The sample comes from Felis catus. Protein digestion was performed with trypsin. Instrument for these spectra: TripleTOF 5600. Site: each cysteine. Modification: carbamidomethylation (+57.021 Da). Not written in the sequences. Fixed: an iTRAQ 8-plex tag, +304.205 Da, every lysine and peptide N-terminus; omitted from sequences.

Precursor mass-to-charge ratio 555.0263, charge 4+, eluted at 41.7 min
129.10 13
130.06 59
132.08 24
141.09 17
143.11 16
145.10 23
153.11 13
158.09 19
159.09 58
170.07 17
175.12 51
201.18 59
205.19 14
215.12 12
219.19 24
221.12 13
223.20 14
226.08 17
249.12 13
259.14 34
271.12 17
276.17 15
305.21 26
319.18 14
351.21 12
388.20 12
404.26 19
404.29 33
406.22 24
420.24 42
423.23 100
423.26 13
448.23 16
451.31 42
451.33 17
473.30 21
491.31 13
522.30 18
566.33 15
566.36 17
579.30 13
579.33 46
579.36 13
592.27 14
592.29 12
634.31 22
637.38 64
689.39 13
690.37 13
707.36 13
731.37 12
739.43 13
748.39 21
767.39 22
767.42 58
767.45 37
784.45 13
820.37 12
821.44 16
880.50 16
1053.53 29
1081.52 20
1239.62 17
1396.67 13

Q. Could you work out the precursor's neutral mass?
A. A neutral mass of 2216.076 Da follows from (m/z − 1.00728) × 4.

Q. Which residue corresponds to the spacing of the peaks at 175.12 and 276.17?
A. A difference of 101.05 is observed; it matches threonine (T), residue mass 101.05.

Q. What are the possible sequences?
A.
#1 DGDRFWWENQGVFTR	high

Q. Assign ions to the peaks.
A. y3 = 423.23, imm W = 159.09, y1 = 175.12, y5 = 579.33, b1 = 420.24, y2-NH3 = 259.14, whole tag = 305.21, b7^2+ = 634.31, b4 = 748.39, b6 = 1081.52, y1-NH3 = 158.09, y4 = 522.30, y7 = 821.44, b5^2+ = 448.23, y2 = 276.17, b8 = 1396.67, b3 = 592.29, b4-NH3 = 731.37

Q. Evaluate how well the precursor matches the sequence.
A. The calculated value is m/z 555.0249, and the resulting error is +2.5 ppm.

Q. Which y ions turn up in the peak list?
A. y1, y2, y3, y4, y5 and y7.

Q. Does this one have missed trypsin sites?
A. After R4; 1 in total.